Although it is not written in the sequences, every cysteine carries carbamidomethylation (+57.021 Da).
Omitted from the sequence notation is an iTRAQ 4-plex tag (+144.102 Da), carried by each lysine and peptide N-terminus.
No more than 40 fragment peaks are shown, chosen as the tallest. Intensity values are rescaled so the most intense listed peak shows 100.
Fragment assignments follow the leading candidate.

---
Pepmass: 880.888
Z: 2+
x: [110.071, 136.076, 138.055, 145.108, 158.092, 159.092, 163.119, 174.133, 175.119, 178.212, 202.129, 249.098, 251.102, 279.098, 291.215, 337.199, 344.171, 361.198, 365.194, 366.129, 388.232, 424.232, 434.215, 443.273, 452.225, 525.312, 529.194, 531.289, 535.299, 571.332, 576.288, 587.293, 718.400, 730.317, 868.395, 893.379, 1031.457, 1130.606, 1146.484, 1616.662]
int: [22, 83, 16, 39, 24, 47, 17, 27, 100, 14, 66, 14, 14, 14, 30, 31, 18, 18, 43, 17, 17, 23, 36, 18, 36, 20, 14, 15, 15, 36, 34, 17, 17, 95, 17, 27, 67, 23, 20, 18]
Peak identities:
- 136.076: immonium Y
- 145.108: intact tag
- 158.092: y1-NH3
- 159.092: immonium W
- 174.133: a1
- 175.119: y1
- 202.129: b1
- 251.102: int YS
- 279.098: int YD
- 337.199: a2
- 344.171: y2-NH3
- 361.198: y2
- 365.194: b2
- 366.129: int SYD
- 424.232: a3
- 434.215: b3-H2O
- 452.225: b3
- 529.194: int YSYD
- 576.288: y4
- 730.317: b5
- 868.395: y6
- 893.379: b6
- 1031.457: y7
- 1146.484: y8
Peptide call: GYSYDYYENTWR, probability 0.99
Modifications: only the fixed ones
Elemental formula: C79[13C]3H105N18[15N]O25
Calculated monoisotopic mass: 1759.7600 Da
Bonds covered: 9 of 11
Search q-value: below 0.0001
Species: Mus musculus
Residues whose order the peaks leave open: Y7-E8, N9-T10

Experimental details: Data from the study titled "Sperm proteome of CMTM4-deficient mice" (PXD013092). The analysed material came from Mus musculus. Sample conditions: material: sperm; itraq mix: Cmtm4 knockout and wild type. Digestion enzyme: trypsin. For these measurements the instrument was Q Exactive.